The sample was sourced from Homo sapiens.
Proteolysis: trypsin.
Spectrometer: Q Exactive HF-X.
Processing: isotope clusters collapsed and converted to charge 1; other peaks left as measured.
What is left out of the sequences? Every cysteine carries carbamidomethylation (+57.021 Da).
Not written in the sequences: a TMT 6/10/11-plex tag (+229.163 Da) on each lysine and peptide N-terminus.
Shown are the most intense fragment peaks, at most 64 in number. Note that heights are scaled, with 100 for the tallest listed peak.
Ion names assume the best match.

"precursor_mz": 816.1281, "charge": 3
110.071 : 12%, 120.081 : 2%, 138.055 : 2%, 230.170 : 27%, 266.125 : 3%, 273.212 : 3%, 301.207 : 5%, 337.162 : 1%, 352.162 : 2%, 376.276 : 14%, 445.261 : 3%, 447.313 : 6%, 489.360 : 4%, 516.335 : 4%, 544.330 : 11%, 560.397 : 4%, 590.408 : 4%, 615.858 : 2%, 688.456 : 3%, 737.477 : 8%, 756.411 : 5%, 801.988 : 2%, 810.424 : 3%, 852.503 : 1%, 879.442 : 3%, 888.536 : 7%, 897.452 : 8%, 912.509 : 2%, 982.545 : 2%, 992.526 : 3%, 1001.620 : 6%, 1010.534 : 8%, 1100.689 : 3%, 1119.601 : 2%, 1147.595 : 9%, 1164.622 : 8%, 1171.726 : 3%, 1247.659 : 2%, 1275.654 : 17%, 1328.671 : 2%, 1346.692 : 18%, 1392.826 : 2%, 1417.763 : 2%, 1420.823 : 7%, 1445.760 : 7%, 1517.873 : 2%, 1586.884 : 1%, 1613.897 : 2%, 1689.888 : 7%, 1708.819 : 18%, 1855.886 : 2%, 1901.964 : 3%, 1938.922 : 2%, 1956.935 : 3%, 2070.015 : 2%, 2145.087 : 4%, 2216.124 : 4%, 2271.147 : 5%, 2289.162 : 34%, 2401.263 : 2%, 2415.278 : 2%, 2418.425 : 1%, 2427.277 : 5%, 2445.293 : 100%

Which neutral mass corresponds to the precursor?
The neutral mass is 2445.362 Da, from (m/z − 1.00728) × 3.

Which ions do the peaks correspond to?
mz,ion
376.276,y1+ +K
447.313,y2+ +A
560.397,y3+ +L
688.456,y4+ +Q
888.536,y6+ +AE
1001.620,y7+ +I
1100.689,y8+ +V
1171.726,y9+ +A
810.424,b5+
897.452,b6+ +S
1010.534,b7+ +I
1147.595,b8+ +H
1275.654,b9+ +Q
1346.692,b10+ +A
1445.760,b11+ +V
879.442,b6-H2O+
992.526,b7-H2O+
1328.671,b10-H2O+
982.545,a7+
1119.601,a8+
1247.659,a9+
1417.763,a11+
337.162,HQA internal
110.071,immonium H
230.170,tag ion

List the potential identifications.
1) TYTSQSIHQAVIAEQLAK (prob. 0.99)

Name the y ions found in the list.
y1, y2, y3, y4, y6, y7, y8 and y9.

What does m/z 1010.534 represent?
m/z 1010.534 = b7+; the first 7 residues (TYTSQSI), charge 1+.

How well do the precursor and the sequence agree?
Error -0.3 ppm vs. calculated m/z 816.1284.

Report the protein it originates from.
Conserved oligomeric Golgi complex subunit 5 (COG5, Q9UP83), residues 77 to 94.